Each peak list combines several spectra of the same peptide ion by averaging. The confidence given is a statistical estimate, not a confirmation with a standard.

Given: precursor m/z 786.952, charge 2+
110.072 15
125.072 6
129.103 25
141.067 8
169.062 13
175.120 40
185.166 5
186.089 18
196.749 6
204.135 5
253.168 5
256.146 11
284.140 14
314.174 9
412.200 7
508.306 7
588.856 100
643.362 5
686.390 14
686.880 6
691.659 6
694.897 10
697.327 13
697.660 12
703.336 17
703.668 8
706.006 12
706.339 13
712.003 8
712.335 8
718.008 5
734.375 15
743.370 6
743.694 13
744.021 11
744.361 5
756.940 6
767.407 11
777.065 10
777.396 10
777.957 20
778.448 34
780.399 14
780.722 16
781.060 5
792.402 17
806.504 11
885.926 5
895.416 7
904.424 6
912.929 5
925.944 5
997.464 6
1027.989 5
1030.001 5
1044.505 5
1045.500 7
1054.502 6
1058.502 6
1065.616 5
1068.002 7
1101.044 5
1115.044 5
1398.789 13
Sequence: ALPDVRDGLKPVHR
Confidence in the match: fairly high, 90%
Modifications: none
Molecular formula: C69H117N23O19
Calculated monoisotopic mass: 1571.8896 Da
Bonds covered: 5 of 13
Protein: DNA gyrase subunit A (gyrA, P0AES4)
Labelled peaks: H immonium (110.07); y1+ (175.12); y4+ (508.31); y10++ (588.86); y12-NH3++ (686.39); y12++ (694.90); b7+ (767.41); prec-H2O++ (777.96); prec-NH3++ (778.45); y7+ (806.50); b10+ (1065.62); b13+ (1398.79)

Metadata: Sample source (organism): Escherichia coli. The fragments were produced by HCD.